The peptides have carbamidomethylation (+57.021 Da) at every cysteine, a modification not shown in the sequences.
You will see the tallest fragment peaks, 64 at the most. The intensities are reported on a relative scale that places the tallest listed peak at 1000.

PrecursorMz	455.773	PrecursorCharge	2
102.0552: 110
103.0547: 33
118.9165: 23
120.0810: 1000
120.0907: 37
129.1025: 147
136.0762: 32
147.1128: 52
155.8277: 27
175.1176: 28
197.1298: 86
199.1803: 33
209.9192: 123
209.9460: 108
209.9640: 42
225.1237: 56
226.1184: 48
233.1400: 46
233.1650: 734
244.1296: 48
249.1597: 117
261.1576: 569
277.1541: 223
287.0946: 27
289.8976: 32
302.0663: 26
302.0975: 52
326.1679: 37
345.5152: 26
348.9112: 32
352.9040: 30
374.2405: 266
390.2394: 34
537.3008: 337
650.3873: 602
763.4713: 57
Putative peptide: FLIYLNK (0.99)
PTMs: none; Elemental formula: C46H71N9O10; Calculated mass: 909.5324 Da; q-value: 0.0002; Observed mass: 909.531 Da
Ions assigned: 147.1128 y1, 763.4713 y6, 261.1576 b2, 374.2405 b3, 537.3008 b4, 650.3873 b5, 129.1025 y1-H2O, 244.1296 y2-NH3, 233.1650 a2, 249.1597 int IY-CO, 277.1541 int IY, 120.0810 immonium F, 136.0762 immonium Y

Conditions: Material from Arabidopsis thaliana was analysed. The proteins had been digested by trypsin. Instrument used: Q Exactive HF. Fragmentation used: HCD.